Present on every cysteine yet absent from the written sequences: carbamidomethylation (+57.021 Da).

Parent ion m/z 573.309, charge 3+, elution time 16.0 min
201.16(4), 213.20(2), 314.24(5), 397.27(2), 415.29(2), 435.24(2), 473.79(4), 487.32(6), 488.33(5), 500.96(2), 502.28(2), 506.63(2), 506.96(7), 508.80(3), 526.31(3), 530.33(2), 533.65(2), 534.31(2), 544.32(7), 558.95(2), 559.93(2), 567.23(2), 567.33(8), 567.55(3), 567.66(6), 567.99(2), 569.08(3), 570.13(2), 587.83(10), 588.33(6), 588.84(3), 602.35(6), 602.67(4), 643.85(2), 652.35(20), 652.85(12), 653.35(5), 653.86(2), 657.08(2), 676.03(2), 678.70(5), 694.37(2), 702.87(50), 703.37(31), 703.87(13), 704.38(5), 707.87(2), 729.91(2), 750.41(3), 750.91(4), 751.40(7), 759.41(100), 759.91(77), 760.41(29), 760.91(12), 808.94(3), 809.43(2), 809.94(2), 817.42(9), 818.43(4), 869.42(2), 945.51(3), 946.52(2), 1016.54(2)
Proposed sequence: TVLTESAAKNTDAVRAA (99%)
Calculated mass: 1716.9006 Da
Explained intensity: 45%
Bond coverage: 11 of 16
Observed mass: 1716.905 Da
Specificity: one end was not made by the enzyme
Order taken from the database: S6-A7, A13-A17
Assignments: 759.41 y15++; 702.87 y14++; 703.37 y7+; 587.83 y12++; 817.42 y8+; 602.35 y6+; 487.32 y5+; 314.24 b3+; 818.43 y8+ M+1; 201.16 b2+; 945.51 y9+; 808.94 y16++; 526.31 b5-H2O+; 558.95 b11++; 946.52 y9+ M+1; 415.29 b4+; 1016.54 y10+

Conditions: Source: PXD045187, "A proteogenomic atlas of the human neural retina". Origin (species): Homo sapiens. Sample details: material: neural retina; clinical group: healthy (no visual impairment). The protease used was chymotrypsin. Instrument of acquisition: timsTOF Pro 2. The fragment scans are low resolution (about ±0.5 m/z).